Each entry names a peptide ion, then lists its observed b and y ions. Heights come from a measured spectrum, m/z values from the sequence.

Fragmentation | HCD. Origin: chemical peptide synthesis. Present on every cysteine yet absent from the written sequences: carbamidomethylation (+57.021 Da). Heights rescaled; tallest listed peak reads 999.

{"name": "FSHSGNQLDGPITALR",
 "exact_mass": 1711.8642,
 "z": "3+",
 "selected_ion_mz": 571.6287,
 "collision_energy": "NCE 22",
 "ions": [[175.119, 40, "y1"], [230.648, 10, "y4²⁺"], [288.203, 50, "y2"], [315.635, 10, "b6²⁺"], [335.716, 559, "y6²⁺"], [359.240, 180, "y3"], [364.227, 350, "y7²⁺"], [379.664, 400, "b7²⁺"], [421.740, 70, "y8²⁺"], [436.206, 350, "b8²⁺"], [459.199, 10, "b4"], [460.288, 480, "y4"], [478.282, 60, "y9²⁺"], [493.720, 500, "b9²⁺"], [522.231, 180, "b10²⁺"], [542.311, 10, "y10²⁺"], [570.757, 50, "b11²⁺"], [573.372, 150, "y5"], [627.299, 50, "b12²⁺"], [630.263, 70, "b6"], [670.425, 430, "y6"], [677.823, 40, "b13²⁺"], [727.446, 539, "y7"], [758.322, 579, "b7"], [842.473, 999, "y8"], [871.406, 100, "b8"], [955.557, 90, "y9"], [986.433, 170, "b9"], [1043.454, 160, "b10"]]}

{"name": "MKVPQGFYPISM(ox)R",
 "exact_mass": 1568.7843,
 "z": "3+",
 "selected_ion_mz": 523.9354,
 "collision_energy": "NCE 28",
 "ions": [[175.119, 30, "y1"], [205.097, 20, "y3²⁺"], [260.143, 50, "b2"], [310.165, 639, "y5²⁺"], [359.211, 50, "b3"], [391.697, 120, "y6²⁺"], [394.710, 60, "b7²⁺"], [409.186, 170, "y3"], [476.241, 50, "b8²⁺"], [522.270, 150, "y4"], [524.768, 90, "b9²⁺"], [584.323, 20, "b5"], [606.298, 80, "y10²⁺"], [619.323, 999, "y5"], [641.344, 40, "b6"], [655.832, 40, "y11²⁺"], [719.879, 50, "y12²⁺"], [782.387, 120, "y6"], [788.412, 210, "b7"], [951.476, 120, "b8"], [986.476, 30, "y8"]]}

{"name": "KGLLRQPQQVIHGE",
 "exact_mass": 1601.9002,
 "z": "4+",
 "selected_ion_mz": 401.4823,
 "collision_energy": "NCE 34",
 "ions": [[148.060, 90, "y1"], [186.124, 50, "b2"], [205.082, 40, "y2"], [277.650, 30, "y5²⁺"], [284.700, 190, "b5²⁺"], [299.208, 130, "b3"], [307.859, 10, "b8³⁺"], [342.141, 999, "y3"], [348.729, 749, "b6²⁺"], [397.256, 400, "b7²⁺"], [412.292, 20, "b4"], [455.225, 490, "y4"], [461.285, 480, "b8²⁺"], [518.265, 30, "y9²⁺"], [525.314, 110, "b9²⁺"], [554.293, 170, "y5"], [696.452, 40, "b6"], [921.563, 20, "b8"]]}

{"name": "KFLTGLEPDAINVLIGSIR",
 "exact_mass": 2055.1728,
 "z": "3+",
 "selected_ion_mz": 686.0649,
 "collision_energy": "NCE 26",
 "ions": [[175.119, 50, "y1"], [288.203, 30, "y2"], [329.716, 30, "y6²⁺"], [375.235, 110, "y3"], [379.250, 10, "y7²⁺"], [389.255, 30, "b3"], [432.257, 869, "y4"], [436.272, 30, "y8²⁺"], [490.302, 30, "b4"], [501.269, 30, "b9²⁺"], [536.787, 140, "b10²⁺"], [545.341, 859, "y5"], [593.329, 90, "b11²⁺"], [634.372, 100, "y12²⁺"], [650.351, 390, "b12²⁺"], [658.425, 999, "y6"], [660.408, 150, "b6"], [699.885, 579, "b13²⁺"], [756.427, 140, "b14²⁺"], [757.493, 210, "y7"], [789.451, 250, "b7"], [812.969, 40, "b15²⁺"], [871.536, 410, "y8"], [984.620, 30, "y9"], [1001.530, 60, "b9"], [1072.567, 370, "b10"], [1185.651, 160, "b11"], [1299.694, 120, "b12"], [1398.763, 50, "b13"], [1511.847, 20, "b14"]]}

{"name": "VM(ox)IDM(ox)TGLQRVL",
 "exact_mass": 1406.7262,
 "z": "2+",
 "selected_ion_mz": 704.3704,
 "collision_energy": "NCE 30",
 "ions": [[231.170, 30, "y2"], [247.111, 999, "b2"], [360.195, 170, "b3"], [387.271, 210, "y3"], [475.222, 90, "b4"], [515.330, 270, "y4"], [581.318, 80, "y10²⁺"], [589.289, 210, "b10²⁺"], [622.258, 50, "b5"], [628.414, 80, "y5"], [638.823, 80, "b11²⁺"], [654.836, 80, "y11²⁺"], [685.436, 330, "y6"], [786.483, 250, "y7"], [893.411, 40, "b8"], [933.519, 210, "y8"], [1048.546, 529, "y9"], [1161.630, 699, "y10"]]}

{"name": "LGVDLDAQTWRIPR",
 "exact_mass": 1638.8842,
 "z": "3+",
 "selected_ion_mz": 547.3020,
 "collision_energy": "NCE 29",
 "ions": [[171.113, 100, "b2"], [175.119, 20, "y1"], [270.181, 20, "b3"], [272.172, 20, "y2"], [385.208, 40, "b4"], [478.775, 10, "y7²⁺"], [514.293, 280, "y8²⁺"], [571.807, 270, "y9²⁺"], [628.349, 420, "y10²⁺"], [685.862, 939, "y11²⁺"], [735.397, 310, "y12²⁺"], [763.907, 999, "y13²⁺"]]}

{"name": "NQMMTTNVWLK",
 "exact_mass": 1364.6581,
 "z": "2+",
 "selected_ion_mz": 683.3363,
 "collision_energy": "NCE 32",
 "ions": [[147.113, 190, "y1"], [243.109, 999, "b2"], [260.197, 160, "y2"], [374.149, 370, "b3"], [446.276, 370, "y3"], [545.345, 70, "y4"], [659.388, 110, "y5"], [760.435, 210, "y6"], [861.483, 519, "y7"], [920.396, 20, "b8"], [992.523, 549, "y8"], [1123.564, 589, "y9"]]}

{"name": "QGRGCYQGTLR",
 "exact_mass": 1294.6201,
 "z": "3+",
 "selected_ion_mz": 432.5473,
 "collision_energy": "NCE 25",
 "ions": [[175.119, 110, "y1"], [200.109, 10, "b4²⁺"], [280.124, 40, "b5²⁺"], [288.203, 70, "y2"], [361.656, 130, "b6²⁺"], [389.251, 90, "y3"], [399.210, 80, "b4"], [425.685, 50, "b7²⁺"], [446.272, 999, "y4"], [559.241, 70, "b5"], [574.331, 270, "y5"], [584.288, 160, "y10²⁺"], [722.304, 160, "b6"], [737.394, 20, "y6"]]}

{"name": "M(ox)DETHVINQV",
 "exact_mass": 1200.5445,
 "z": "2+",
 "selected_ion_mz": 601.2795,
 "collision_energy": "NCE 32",
 "ions": [[118.086, 90, "y1"], [246.145, 200, "y2"], [263.070, 170, "b2"], [315.613, 120, "b5²⁺"], [360.188, 110, "y3"], [365.147, 220, "b6²⁺"], [392.112, 120, "b3"], [421.689, 80, "b7²⁺"], [478.711, 470, "b8²⁺"], [542.740, 60, "b9²⁺"], [630.219, 819, "b5"], [729.287, 999, "b6"], [842.371, 789, "b7"], [956.414, 639, "b8"], [1084.473, 130, "b9"]]}

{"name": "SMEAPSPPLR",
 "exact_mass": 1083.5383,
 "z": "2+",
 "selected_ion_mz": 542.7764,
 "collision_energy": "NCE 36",
 "ions": [[175.119, 90, "y1"], [219.080, 320, "b2"], [288.203, 10, "y2"], [333.700, 100, "y6²⁺"], [348.122, 230, "b3"], [385.256, 40, "y3"], [419.159, 20, "b4"], [482.309, 220, "y4"], [569.341, 110, "y5"], [666.393, 999, "y6"], [737.430, 280, "y7"], [866.473, 250, "y8"]]}

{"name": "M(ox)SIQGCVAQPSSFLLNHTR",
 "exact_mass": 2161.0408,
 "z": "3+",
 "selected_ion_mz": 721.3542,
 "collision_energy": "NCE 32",
 "ions": [[175.119, 160, "y1"], [207.116, 20, "y3²⁺"], [235.075, 310, "b2"], [276.167, 90, "y2"], [348.159, 370, "b3"], [413.226, 80, "y3"], [476.217, 70, "b4"], [494.272, 20, "y8²⁺"], [527.268, 200, "y4"], [533.239, 30, "b5"], [537.788, 20, "y9²⁺"], [586.315, 360, "y10²⁺"], [640.353, 220, "y5"], [685.862, 20, "y12²⁺"], [693.269, 90, "b6"], [753.437, 150, "y6"], [792.338, 80, "b7"], [843.923, 110, "y15²⁺"], [863.375, 40, "b8"], [900.505, 120, "y7"], [907.952, 70, "y16²⁺"], [987.537, 160, "y8"], [991.434, 20, "b9"], [1074.569, 130, "y9"], [1171.622, 999, "y10"], [1299.680, 60, "y11"], [1370.718, 70, "y12"]]}

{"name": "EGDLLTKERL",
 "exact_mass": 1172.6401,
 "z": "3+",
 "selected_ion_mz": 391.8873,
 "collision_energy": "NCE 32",
 "ions": [[132.102, 70, "y1"], [273.174, 100, "y4²⁺"], [288.203, 80, "y2"], [323.698, 460, "y5²⁺"], [380.240, 440, "y6²⁺"], [417.246, 390, "y3"], [436.782, 250, "y7²⁺"], [494.295, 130, "y8²⁺"], [522.806, 260, "y9²⁺"], [545.341, 509, "y4"], [646.388, 999, "y5"], [759.472, 280, "y6"], [872.556, 20, "y7"]]}

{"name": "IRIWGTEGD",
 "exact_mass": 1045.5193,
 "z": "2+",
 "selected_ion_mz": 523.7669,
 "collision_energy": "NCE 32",
 "ions": [[134.045, 889, "y1"], [191.066, 759, "y2"], [270.192, 260, "b2"], [383.277, 130, "b3"], [569.356, 420, "b4"], [626.377, 290, "b5"], [727.425, 999, "b6"], [856.468, 839, "b7"], [913.489, 240, "b8"], [933.442, 70, "y8"]]}

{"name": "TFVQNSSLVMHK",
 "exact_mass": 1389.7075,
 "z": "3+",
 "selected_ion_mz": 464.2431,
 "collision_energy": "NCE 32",
 "ions": [[147.113, 180, "y1"], [249.123, 929, "b2"], [257.644, 60, "y4²⁺"], [284.172, 729, "y2"], [314.186, 50, "y5²⁺"], [348.192, 140, "b3"], [357.702, 30, "y6²⁺"], [401.218, 70, "y7²⁺"], [415.212, 729, "y3"], [458.239, 100, "y8²⁺"], [476.250, 90, "b4"], [514.281, 849, "y4"], [522.269, 210, "y9²⁺"], [571.803, 290, "y10²⁺"], [590.293, 70, "b5"], [627.365, 460, "y5"], [645.337, 40, "y11²⁺"], [677.325, 20, "b6"], [714.397, 509, "y6"], [801.429, 420, "y7"], [915.472, 999, "y8"], [1043.530, 110, "y9"]]}